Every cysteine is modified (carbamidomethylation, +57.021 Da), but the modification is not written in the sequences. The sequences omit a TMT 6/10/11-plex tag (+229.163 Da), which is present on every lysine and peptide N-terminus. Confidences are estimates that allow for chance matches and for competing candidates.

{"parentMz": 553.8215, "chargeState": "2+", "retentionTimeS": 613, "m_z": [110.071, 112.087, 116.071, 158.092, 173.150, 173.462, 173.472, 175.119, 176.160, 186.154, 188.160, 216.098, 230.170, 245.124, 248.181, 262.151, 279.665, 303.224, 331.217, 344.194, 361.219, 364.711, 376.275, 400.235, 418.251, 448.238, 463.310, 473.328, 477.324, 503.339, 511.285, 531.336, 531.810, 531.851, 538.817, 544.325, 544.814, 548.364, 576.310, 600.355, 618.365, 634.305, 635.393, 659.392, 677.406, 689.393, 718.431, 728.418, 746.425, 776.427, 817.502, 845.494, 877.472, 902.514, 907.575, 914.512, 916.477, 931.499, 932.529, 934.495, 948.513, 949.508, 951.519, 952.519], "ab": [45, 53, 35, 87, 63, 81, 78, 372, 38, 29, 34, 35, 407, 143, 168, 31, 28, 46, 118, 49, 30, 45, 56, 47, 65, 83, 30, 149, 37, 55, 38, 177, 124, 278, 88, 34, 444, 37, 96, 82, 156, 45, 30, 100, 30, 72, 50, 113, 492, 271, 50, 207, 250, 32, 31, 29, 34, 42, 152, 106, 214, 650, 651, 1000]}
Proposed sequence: TSISQVSR [0.99]
Chemical formula: C43[13C]4H84N13[15N]O16
Calculated monoisotopic mass: 1105.6294 Da
Error: -0.9 ppm
Matched intensity: 44%
Cleavages seen: 7 of 7
Neutral mass: 1105.628 Da
Fragment ions: 112.087: imm. R-NH3; 158.092: y1-NH3; 175.119: y1; 230.170: intact tag; 245.124: y2-NH3; 262.151: y2; 303.224: a1; 331.217: b1; 344.194: y3-NH3; 361.219: y3; 418.251: b2; 503.339: a3; 531.336: b3; 544.814: p-H2O++; 576.310: y5; 600.355: b4-H2O; 618.365: b4; 689.393: y6; 718.431: a5; 728.418: b5-H2O; 746.425: b5; 776.427: y7; 817.502: a6; 845.494: b6; 914.512: b7-H2O; 932.529: b7

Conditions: Sample organism: Thermochaetoides thermophila. Sample details: strain: CGMCC 3.17990; material: mycelium; medium: CCM medium; time: 3 days growth; temperature: 30, 50 and 55 °C mixed in one TMT set; fraction: 15. The digest was prepared with trypsin. Peptides were fragmented with HCD and the spectra were recorded on Q Exactive Plus.